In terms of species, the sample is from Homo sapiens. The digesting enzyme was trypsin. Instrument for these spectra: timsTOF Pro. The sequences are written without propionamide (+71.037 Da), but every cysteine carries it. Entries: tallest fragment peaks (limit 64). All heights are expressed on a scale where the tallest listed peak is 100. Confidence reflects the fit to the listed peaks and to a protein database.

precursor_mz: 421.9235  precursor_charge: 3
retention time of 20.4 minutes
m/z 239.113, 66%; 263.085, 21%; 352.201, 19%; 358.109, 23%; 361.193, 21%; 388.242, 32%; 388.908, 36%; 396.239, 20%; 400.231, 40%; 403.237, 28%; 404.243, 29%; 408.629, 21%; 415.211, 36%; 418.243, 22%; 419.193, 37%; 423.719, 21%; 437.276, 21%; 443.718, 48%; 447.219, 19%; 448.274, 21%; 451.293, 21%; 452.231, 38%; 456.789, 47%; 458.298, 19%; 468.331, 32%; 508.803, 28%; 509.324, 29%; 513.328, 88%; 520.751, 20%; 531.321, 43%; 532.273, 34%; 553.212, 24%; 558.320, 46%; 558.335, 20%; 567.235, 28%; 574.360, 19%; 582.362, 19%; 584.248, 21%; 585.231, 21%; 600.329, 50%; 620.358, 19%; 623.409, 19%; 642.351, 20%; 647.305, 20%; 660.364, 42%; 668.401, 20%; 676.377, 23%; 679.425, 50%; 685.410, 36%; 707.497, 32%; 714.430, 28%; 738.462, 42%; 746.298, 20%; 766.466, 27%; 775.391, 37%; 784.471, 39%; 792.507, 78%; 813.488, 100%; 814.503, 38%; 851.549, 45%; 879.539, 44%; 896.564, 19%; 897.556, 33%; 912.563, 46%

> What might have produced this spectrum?
- THLVVRPGLGSK (0.98)

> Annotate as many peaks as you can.
404.243	y4
558.320	y6
714.430	y7
813.488	y8
912.563	y9
456.789	y9^2
513.328	y10^2
388.242	y11^3
239.113	b2
352.201	b3
448.274	y9-NH3^2
468.331	internal LVVR